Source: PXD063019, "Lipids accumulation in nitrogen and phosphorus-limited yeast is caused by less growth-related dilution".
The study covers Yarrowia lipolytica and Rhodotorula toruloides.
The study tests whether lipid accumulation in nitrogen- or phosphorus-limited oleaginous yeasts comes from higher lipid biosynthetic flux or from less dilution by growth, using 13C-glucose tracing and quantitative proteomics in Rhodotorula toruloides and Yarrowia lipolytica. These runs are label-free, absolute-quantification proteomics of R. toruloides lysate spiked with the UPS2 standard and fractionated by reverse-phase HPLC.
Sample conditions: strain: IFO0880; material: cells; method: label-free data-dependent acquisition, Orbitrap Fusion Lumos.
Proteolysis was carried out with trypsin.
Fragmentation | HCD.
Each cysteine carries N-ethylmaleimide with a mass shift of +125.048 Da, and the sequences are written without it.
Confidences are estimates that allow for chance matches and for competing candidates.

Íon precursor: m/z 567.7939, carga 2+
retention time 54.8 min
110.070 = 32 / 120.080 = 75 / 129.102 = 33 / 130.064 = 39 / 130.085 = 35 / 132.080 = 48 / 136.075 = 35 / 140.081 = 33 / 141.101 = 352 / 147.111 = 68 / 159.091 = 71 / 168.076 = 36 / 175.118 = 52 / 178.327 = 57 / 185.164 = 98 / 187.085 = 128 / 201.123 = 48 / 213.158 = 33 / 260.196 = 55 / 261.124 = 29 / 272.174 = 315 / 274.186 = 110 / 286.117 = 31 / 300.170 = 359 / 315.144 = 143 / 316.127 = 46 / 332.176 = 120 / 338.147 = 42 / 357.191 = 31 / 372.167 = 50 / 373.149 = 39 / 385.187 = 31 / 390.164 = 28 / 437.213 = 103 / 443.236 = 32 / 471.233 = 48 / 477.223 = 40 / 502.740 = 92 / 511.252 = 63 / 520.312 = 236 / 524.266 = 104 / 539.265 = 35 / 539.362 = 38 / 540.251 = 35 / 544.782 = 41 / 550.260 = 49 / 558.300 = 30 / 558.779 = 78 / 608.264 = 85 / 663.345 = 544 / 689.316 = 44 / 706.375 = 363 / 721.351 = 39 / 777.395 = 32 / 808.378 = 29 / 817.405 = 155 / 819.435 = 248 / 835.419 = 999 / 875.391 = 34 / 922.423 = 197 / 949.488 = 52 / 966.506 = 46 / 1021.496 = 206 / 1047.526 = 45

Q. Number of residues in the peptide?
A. Length: 9 residues.

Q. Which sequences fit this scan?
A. LWEGEPYIK
Conf.: secure, 99%
Competing matches: none

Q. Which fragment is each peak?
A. 835.419 y7, 706.375 y6, 300.170 b2, 272.174 a2, 520.312 y4, 1021.496 y8, 817.405 y7-H2O, 502.740 y8-NH3++, 159.091 W immonium, 147.111 y1, 511.252 y8++, 260.196 y2, 316.127 int. WE, 373.149 int. WEG, 130.085 y1-NH3, 136.075 Y immonium, 875.391 b7, 129.102 y1-H2O, 261.124 int. PY, 390.164 int. EPY

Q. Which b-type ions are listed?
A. b2 and b7.

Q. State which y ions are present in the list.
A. y1, y2, y4, y6, y7 and y8.